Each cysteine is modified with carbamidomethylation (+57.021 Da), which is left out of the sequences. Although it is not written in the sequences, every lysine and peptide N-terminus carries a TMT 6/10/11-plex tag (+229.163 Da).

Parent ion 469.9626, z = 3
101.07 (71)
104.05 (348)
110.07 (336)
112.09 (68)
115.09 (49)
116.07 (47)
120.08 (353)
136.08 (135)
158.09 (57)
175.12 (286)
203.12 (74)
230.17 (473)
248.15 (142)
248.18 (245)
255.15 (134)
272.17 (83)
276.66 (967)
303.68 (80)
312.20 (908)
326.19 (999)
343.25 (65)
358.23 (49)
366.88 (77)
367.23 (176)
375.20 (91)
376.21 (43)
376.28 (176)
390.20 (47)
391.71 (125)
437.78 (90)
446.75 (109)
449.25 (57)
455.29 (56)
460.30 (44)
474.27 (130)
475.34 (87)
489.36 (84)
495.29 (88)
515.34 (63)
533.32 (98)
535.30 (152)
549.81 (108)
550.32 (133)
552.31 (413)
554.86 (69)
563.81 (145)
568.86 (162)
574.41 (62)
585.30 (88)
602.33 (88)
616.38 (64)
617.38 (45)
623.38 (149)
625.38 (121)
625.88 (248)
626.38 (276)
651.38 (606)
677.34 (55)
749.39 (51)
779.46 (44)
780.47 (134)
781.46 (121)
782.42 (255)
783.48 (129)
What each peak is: 175.12: y1, 272.17: y2, 533.32: y7²⁺, 343.25: b1, 515.34: b3, 616.38: b4, 779.46: b5, 568.86: b6²⁺, 617.38: b7²⁺, 158.09: y1-NH3, 255.15: y2-NH3, 112.09: R-NH3 immonium, 136.08: Y immonium, 230.17: intact tag
Sequence: ITATYKPR - highly likely
PTMs: only the fixed ones
Molecular formula: C59[13C]8H112N14[15N]2O16
Precursor error: +0.6 ppm
Bonds covered: 6 of 7
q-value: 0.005
Order not shown by the fragments: T2-A3

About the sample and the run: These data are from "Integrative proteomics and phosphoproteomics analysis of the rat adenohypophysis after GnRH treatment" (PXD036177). Sample from Rattus norvegicus. Proteins were proteolysed with trypsin. Fragmentation was carried out by HCD, with Q Exactive HF as the instrument.